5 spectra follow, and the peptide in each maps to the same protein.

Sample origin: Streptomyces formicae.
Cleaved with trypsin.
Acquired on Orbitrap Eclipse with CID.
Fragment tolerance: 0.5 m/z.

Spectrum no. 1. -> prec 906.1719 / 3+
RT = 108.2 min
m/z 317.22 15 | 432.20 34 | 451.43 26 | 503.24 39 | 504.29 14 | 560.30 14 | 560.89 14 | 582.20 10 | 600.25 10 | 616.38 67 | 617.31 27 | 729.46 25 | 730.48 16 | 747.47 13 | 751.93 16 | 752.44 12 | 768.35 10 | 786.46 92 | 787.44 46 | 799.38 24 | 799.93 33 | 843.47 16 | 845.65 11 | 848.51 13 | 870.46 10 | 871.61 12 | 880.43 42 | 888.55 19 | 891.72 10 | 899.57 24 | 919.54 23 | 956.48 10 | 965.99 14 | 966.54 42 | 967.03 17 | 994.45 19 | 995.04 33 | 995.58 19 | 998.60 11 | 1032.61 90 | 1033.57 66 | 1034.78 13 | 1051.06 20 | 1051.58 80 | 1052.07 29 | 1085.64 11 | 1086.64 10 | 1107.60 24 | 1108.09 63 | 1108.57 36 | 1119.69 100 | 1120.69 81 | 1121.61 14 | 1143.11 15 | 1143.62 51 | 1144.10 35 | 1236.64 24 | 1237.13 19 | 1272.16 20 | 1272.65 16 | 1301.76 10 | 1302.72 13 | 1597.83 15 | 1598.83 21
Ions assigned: 317.22 y3, 432.20 y4, 503.24 y5, 504.29 y5 isotope, 616.38 y6, 617.31 y6 isotope, 729.46 y7, 747.47 b4, 751.93 b12++, 786.46 y8, 787.44 y8 isotope, 799.38 y16++, 848.51 b5, 899.57 y9, 919.54 b6, 965.99 b16++, 995.04 b17++, 998.60 y10, 1032.61 b7, 1033.57 b7 isotope, 1051.58 b18++, 1085.64 y11, 1108.09 b19++, 1119.69 b8, 1120.69 b8 isotope, 1143.62 b20++, 1236.64 b22++, 1272.16 b23++, 1301.76 y13, 1597.83 y16
Putative IDs: {"(+304.21)-IDTLTALSPAQSESVLGLLADAAR": "confident, 99%"}

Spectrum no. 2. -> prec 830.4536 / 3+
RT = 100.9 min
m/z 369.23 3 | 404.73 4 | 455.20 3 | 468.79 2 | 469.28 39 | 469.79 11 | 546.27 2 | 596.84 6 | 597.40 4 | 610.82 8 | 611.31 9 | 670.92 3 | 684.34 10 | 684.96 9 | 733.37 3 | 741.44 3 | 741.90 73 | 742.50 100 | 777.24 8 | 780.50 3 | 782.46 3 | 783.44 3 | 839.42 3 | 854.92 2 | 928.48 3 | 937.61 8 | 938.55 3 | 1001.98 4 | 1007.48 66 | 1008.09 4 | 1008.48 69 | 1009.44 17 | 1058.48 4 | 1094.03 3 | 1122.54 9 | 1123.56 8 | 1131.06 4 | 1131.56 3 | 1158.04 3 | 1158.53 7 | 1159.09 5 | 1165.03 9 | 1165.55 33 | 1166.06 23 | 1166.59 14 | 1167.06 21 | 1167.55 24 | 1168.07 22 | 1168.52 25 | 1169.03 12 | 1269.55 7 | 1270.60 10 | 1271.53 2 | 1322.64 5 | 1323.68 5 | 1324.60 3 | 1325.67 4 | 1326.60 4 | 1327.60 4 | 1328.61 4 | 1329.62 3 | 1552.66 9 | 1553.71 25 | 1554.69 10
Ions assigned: 369.23 b1++, 404.73 b2++, 469.28 b3++, 611.31 b5++, 684.34 b6++, 741.90 b7++, 777.24 y13++, 780.50 a2, 782.46 y6, 839.42 y7, 937.61 b3, 938.55 b3 isotope, 1007.48 y9, 1122.54 y10, 1123.56 y10 isotope, 1158.04 b15++, 1269.55 y11, 1552.66 y13
Putative IDs: {"(+304.21)-K(+304.21)AEPWFDPAGFFLAER": "confident, 99%"}

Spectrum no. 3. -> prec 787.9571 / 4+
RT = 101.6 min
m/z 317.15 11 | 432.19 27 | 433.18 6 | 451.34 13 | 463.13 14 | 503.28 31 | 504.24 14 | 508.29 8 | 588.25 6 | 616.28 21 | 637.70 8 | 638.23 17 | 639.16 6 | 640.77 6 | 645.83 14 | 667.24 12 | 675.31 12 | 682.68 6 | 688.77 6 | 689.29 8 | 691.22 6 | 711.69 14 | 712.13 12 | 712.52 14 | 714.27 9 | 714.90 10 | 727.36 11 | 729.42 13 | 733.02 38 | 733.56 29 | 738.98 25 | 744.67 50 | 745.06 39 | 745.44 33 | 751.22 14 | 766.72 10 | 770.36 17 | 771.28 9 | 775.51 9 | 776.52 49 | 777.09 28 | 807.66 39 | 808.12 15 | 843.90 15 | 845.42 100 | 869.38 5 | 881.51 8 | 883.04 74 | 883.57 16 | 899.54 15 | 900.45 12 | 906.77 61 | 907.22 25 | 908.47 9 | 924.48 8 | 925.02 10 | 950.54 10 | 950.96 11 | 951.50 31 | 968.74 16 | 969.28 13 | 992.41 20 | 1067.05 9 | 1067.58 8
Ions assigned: 317.15 y3, 432.19 y4, 433.18 y4 isotope, 503.28 y5, 616.28 y6, 640.77 b6++, 729.42 y7, 733.02 b8++, 751.22 y15++, 776.52 b9++, 881.51 y9-H2O, 899.54 y9 or y18++, 925.02 b12++
Putative IDs: {"(+304.21)-K(+304.21)IDTLTALSPAQSESVLGLLADAAR": "confident, 99%"}

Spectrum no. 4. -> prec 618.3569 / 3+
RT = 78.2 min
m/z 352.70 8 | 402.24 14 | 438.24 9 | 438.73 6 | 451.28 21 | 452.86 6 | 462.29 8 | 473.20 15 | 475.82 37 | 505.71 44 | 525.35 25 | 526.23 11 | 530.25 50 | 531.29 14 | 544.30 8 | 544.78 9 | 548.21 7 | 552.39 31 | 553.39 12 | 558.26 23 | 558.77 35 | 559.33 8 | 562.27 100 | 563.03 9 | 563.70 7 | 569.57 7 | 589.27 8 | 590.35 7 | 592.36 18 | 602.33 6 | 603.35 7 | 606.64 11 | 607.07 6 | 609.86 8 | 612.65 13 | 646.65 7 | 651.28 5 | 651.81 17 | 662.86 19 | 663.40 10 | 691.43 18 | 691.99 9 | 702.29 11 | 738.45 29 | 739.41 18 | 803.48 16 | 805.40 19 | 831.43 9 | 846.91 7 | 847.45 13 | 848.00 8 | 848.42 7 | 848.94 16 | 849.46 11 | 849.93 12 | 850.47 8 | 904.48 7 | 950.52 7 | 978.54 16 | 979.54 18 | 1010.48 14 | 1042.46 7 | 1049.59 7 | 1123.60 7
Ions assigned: 438.24 y4++, 451.28 y1, 544.30 b3-H2O, 552.39 y2, 553.39 y2 isotope, 558.77 b8++, 562.27 b3, 612.65 parent-H2O+++, 646.65 y8++, 651.81 b9++, 738.45 y3, 831.43 b6, 978.54 b7
Putative IDs: {"(+304.21)-AGELVGFHWTK(+304.21)": "confident, 99%"}

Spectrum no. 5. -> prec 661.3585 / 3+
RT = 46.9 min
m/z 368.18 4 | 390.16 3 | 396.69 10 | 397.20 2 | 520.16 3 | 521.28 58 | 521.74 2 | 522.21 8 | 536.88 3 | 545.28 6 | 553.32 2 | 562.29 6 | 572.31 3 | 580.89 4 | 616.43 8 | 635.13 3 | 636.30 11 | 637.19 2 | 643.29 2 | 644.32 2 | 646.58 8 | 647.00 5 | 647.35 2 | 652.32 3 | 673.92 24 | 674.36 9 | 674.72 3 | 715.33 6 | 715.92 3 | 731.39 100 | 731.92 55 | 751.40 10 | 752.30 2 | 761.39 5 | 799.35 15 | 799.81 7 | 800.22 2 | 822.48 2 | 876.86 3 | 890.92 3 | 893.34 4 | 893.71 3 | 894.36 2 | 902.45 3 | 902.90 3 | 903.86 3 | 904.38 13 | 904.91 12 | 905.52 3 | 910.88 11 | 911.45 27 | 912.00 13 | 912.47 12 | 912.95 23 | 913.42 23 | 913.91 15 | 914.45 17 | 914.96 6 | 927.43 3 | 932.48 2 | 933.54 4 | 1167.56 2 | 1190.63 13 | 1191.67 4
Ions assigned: 368.18 y3-NH3, 396.69 b4++, 521.28 b2, 553.32 y5, 580.89 b8++, 616.43 b9++, 636.30 b3, 637.19 b3 isotope, 673.92 y13++, 715.33 b11++, 731.39 y14++, 751.40 y7, 752.30 y7 isotope, 799.35 b13++, 822.48 y8, 893.71 y9, 904.38 b15++, 1190.63 y12, 1191.67 y12 isotope
Putative IDs: {"(+304.21)-TDDRPAEAAPTPAPLR": "confident, 99%"}

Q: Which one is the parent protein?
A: Mycothiol acetyltransferase (mshD, A0A291QAJ3).

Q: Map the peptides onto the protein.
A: TDDRPAEAAPTPAPLR (2-17), KIDTLTALSPAQSESVLGLLADAAR (18-42), IDTLTALSPAQSESVLGLLADAAR (19-42), KAEPWFDPAGFFLAER (209-224), AGELVGFHWTK (225-235).

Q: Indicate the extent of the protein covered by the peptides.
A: The peptides include 68 of the 312 residues of the protein (22%).